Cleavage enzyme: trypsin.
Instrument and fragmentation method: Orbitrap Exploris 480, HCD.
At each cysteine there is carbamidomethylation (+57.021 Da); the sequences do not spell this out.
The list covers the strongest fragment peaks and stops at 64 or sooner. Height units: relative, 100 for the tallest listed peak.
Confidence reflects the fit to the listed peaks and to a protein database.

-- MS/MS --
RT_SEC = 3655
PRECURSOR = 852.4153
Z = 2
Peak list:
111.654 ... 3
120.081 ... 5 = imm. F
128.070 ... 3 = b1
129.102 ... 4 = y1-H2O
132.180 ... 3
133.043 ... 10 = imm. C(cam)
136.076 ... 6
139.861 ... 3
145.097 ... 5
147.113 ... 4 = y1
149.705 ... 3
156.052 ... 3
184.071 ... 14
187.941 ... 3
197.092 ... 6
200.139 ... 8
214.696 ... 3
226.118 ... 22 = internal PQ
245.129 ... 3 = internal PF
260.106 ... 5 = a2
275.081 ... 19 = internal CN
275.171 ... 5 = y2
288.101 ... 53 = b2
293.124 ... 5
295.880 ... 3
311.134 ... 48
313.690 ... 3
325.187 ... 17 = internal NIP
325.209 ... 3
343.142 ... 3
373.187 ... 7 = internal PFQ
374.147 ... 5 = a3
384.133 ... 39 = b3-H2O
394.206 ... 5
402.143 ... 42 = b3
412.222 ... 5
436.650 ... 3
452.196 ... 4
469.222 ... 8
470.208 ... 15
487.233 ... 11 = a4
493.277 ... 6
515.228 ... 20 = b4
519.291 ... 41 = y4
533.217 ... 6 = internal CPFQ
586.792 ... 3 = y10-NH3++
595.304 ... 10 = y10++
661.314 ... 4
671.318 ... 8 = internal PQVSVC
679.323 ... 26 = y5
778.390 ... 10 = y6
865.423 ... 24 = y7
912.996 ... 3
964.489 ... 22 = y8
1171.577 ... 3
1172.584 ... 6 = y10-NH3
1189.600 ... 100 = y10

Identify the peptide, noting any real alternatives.
(+27.99)-VCNIPQVSVCPFQK
How sure: good
Next best: none

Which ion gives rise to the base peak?
The peak at m/z 1189.600 comes from y10, that is, the last 10 residues (PQVSVCPFQK), charge 1+.